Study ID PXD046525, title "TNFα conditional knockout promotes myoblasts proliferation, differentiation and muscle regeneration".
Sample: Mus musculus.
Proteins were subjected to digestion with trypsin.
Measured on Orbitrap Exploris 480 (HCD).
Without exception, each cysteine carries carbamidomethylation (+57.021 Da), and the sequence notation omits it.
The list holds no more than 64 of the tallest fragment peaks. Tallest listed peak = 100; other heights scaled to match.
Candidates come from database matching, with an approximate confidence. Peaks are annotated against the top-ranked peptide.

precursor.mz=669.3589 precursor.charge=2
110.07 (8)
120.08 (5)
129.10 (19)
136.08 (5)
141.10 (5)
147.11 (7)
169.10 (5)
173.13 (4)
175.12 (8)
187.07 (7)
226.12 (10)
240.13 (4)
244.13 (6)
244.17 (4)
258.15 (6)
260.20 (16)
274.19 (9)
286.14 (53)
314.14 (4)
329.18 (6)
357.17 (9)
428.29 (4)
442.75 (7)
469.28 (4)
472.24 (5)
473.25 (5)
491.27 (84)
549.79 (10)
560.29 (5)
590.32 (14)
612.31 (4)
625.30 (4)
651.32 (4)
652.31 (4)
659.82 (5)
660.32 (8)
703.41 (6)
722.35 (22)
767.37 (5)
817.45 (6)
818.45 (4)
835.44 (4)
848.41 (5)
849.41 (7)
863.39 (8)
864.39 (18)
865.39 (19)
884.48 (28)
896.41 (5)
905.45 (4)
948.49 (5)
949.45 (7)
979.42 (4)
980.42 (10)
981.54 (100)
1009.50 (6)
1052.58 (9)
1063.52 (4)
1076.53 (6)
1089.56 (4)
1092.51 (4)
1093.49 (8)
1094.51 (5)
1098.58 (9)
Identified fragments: 147.11 = y1 +K | 260.20 = y2 +L | 884.48 = y8 | 442.75 = y8++ | 981.54 = y9 +P | 491.27 = y9++ | 1052.58 = y10 +A | 187.07 = b2 +AD | 286.14 = b3 +V | 357.17 = b4 +A | 129.10 = y1-H2O | 258.15 = a3 | 329.18 = a4 | 141.10 = internal AP-CO | 169.10 = internal AP | 226.12 = internal PQ | 625.30 = internal PQVQGD
Best candidate: ADVAPPQVQGDLK [high]
Modifications: none
Monoisotopic mass: 1336.6987 Da
Precursor error: +3.4 ppm
Backbone bonds with an ion: 6 of 12
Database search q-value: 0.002
From protein: AHNAK nucleoprotein 2 (Ahnak2, A0A7N9VR94)